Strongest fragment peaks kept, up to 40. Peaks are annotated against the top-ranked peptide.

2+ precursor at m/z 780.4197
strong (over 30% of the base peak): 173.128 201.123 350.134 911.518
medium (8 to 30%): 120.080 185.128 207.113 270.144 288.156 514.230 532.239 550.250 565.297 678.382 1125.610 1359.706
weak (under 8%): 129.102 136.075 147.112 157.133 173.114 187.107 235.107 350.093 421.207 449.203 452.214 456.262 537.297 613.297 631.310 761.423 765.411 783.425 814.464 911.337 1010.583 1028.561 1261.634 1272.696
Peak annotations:
m/z 911.52: y8
m/z 173.13: a2
m/z 350.13: int. SFD
m/z 201.12: b2
m/z 1359.71: y12
m/z 532.24: b5-H2O
m/z 207.11: int. SF-CO
m/z 288.16: b3
m/z 270.14: b3-H2O
m/z 1125.61: y10
m/z 550.25: b5
m/z 678.38: int. PPQEIL
m/z 565.30: int. PPQEI
m/z 120.08: imm(F)
m/z 1010.58: y9
m/z 187.11: int. VS
m/z 814.46: y7
m/z 456.26: y8++
m/z 235.11: int. SF
m/z 129.10: y1-H2O
m/z 449.20: int. VSFD
m/z 631.31: b6-H2O
m/z 147.11: y1
m/z 452.21: int. PPQE
Putative peptide: TVSFDVPPQEILSK (confidence 99%)
Mods: none
Formula: C71H114N16O23
Monoisotopic mass: 1558.8243 Da
Precursor error: +0.4 ppm
Share of listed intensity explained: 85%
Bond coverage: 7 of 13
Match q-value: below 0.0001
Observed mass: 1558.825 Da
Stretches of unproven order: T1-V2, P8-S13

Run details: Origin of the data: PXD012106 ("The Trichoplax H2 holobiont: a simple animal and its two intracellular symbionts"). Source organism: Trichoplax sp. H2. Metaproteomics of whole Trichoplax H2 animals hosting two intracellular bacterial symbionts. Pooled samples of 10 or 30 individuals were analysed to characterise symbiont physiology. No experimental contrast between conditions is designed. Experimental condition: material: whole animals. Enzyme: trypsin. The fragmentation method was HCD, and the measurements were made on Q Exactive.